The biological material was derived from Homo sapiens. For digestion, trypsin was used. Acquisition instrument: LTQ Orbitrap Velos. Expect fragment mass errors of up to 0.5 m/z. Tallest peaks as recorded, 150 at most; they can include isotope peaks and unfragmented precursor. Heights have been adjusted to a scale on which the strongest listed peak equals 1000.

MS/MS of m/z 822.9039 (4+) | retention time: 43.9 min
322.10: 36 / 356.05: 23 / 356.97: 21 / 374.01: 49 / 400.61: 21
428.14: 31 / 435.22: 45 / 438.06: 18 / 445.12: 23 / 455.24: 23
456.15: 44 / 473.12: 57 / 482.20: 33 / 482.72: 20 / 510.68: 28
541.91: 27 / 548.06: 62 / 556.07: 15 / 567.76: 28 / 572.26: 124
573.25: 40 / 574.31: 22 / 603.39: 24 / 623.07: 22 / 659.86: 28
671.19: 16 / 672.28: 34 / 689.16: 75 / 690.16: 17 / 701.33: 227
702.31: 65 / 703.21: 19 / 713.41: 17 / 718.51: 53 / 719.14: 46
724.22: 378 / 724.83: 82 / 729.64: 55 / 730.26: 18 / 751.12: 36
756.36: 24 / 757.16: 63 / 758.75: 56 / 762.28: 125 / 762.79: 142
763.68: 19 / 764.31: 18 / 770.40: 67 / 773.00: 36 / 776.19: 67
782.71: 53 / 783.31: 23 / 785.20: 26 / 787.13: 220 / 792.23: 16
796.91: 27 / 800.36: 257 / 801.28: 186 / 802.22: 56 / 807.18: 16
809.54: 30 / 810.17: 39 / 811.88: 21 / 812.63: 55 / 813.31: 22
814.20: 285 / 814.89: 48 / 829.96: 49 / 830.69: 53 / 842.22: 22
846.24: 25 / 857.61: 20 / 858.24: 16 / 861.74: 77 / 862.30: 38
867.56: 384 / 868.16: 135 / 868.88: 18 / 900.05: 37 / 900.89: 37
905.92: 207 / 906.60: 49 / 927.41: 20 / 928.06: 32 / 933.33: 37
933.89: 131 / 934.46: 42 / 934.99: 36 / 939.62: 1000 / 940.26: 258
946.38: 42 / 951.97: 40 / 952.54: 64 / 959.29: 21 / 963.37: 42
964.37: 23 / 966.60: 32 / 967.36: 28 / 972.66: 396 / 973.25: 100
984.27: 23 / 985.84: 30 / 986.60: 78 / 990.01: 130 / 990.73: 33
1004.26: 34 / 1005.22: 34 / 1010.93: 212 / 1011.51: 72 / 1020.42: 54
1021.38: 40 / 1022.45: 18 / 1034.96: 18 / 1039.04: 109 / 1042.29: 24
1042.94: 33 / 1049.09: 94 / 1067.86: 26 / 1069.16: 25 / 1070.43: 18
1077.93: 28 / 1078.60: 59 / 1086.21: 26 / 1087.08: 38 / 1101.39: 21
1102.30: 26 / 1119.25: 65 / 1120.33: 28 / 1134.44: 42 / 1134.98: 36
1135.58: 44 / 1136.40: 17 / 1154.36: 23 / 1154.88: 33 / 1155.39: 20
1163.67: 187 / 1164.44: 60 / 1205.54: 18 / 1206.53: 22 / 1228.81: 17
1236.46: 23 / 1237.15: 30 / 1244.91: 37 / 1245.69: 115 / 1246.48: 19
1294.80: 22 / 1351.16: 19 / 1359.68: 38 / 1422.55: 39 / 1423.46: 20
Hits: {"SGNDVTDISDDRFPKPPEIANGYVEHLFR": "99%"}
PTMs: none
Monoisotopic mass: 3287.5847 Da
Mass error: +0.5 ppm
Intensity explained: 44%
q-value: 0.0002
Protein: Haptoglobin-related protein (HPR, P00739)
Protein positions: 22-50
Measured neutral mass: 3287.586 Da
Peptide ends: one end was not made by the enzyme
Peak assignments:
322.10 y2 +FR
435.22 y3 +L
572.26 y4 +H
701.33 y5 +E
800.36 y6 +V
963.37 y7 +Y
1020.42 y8 +G
724.83 y12^2
933.89 y16^2
762.79 y19^3 +DRF
867.56 y22^3 +ISD
905.92 y23^3 +D
939.62 y24^3 +T
972.66 y25^3 +V
1010.93 y26^3 +D
1049.09 y27^3 +N
374.01 b4
473.12 b5 +V
689.16 b7 +TD
1422.55 b13
1163.67 b22^2
990.01 b27^3
1039.04 b28^3 +F
573.25 y4 13C
690.16 b7 13C
702.31 y5 13C
964.37 y7 13C
1021.38 y8 13C
1423.46 b13 13C